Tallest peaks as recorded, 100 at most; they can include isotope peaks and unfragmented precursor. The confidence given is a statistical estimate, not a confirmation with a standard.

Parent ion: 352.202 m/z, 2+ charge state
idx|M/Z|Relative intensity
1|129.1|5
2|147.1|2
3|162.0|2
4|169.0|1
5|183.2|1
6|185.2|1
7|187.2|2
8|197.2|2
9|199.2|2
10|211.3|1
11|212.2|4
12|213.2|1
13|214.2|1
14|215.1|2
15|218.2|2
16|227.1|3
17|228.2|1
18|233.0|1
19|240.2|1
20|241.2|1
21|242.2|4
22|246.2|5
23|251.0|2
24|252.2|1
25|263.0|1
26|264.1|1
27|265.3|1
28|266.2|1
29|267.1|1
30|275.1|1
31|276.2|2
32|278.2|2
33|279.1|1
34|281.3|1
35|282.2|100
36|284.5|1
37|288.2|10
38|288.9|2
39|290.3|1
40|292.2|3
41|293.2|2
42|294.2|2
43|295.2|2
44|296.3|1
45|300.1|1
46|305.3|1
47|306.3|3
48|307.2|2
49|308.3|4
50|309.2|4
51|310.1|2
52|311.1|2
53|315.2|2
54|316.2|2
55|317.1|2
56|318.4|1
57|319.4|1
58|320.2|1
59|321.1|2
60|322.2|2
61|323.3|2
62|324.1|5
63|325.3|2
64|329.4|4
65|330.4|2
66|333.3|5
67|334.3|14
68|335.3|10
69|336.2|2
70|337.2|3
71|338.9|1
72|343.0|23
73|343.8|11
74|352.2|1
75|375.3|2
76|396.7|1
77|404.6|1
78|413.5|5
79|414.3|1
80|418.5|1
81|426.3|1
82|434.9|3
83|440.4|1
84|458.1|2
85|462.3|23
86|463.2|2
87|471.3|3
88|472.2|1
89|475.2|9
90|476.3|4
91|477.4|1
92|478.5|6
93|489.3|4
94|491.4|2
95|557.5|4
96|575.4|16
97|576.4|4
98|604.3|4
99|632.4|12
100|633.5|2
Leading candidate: AGLSEVK
Assignment confidence: 0.98
Modified residues: none | Calculated monoisotopic mass: 702.3912 Da | Share of listed intensity explained: 26% | Cleavages seen: 5 of 6 | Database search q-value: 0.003 | From protein: Elongation factor Tu (tuf, A0A1H4E9Y4) | Position in protein: 39-45 | Measured neutral mass: 702.389 Da | Order taken from the database: V6-K7
Fragment ions: 129.1 = b2, 242.2 = b3, 246.2 = y2, 288.2 = y5++, 343.0 = parent-H2O++, 375.3 = y3, 462.3 = y4, 463.2 = y4 M+1, 575.4 = y5, 576.4 = y5 M+1, 632.4 = y6, 633.5 = y6 M+1

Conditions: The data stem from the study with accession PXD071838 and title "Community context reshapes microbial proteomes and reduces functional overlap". Protease: trypsin. Note that fragmentation was by CID. The fragment scans are low resolution (about ±0.5 m/z).